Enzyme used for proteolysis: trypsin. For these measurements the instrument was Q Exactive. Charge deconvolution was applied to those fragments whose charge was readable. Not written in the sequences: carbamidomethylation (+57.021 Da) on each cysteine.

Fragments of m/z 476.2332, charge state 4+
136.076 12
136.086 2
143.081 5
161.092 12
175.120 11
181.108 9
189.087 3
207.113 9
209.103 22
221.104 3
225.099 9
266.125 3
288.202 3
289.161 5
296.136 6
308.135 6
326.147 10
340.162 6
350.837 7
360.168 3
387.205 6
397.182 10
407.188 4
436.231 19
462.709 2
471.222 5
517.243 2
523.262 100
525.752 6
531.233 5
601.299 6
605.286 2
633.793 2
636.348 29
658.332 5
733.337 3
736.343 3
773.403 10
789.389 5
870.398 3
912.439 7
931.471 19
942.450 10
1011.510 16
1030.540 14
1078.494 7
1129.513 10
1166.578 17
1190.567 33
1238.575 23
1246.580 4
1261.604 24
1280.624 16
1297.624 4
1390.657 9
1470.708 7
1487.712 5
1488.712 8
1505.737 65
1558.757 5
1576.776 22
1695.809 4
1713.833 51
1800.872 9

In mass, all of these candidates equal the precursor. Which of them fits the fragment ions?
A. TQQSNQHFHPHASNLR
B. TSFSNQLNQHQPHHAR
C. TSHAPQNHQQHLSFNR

Choice C (TSHAPQNHQQHLSFNR).

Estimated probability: 99%
Fragment ions: y4 = 523.262; y12 = 1505.737; y14 = 1713.833; y5 = 636.348; internal HA = 209.103; y13 = 1576.776; y3 = 436.231; y9 = 1166.578; y10 = 1280.624; y8-H2O = 1011.510; a2 = 161.092; y1 = 175.120; b3 = 326.147; y6 = 773.403; b10 = 1129.513; b4 = 397.182; internal SH = 225.099; internal HA-CO = 181.108; y15 = 1800.872; y12-NH3 = 1488.712; b3-H2O = 308.135; internal SHA = 296.136; y6^2 = 387.205; internal PQN = 340.162; y2 = 289.161; y13-H2O = 1558.757; y14-H2O = 1695.809; internal HQ = 266.125; b7 = 736.343; internal PQNHQQ = 733.337; b2 = 189.087; b11^2 = 633.793